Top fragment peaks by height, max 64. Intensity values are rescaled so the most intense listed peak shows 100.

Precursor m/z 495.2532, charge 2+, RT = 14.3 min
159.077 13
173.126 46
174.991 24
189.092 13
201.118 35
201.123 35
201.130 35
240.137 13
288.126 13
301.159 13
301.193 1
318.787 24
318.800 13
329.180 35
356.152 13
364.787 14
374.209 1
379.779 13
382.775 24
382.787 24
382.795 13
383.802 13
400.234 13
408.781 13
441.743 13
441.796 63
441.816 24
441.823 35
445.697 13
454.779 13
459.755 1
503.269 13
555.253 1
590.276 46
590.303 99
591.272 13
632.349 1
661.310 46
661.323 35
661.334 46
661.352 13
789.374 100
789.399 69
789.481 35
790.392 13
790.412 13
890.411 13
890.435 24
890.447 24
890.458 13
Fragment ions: 173.126 (a2) | 201.123 (b2) | 240.137 (b3-H2O) | 329.180 (b4) | 374.209 (y4) | 400.234 (b5) | 503.269 (y5) | 590.276 (y6) | 591.272 (y6 isotope) | 661.323 (y7) | 789.374 (y9) | 890.435 (y10)
Likeliest peptide: VTGAASEAAGR, probability 99%
Modifications: none | Calculated monoisotopic mass: 988.4938 Da | Precursor mass error: -1.9 ppm | Precursor neutral mass: 988.492 Da

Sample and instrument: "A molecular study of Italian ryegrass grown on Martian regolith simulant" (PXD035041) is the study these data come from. Sampled organism(s): Lolium multiflorum. Digestion enzyme: trypsin. Tandem mass spectra were obtained on TripleTOF 6600.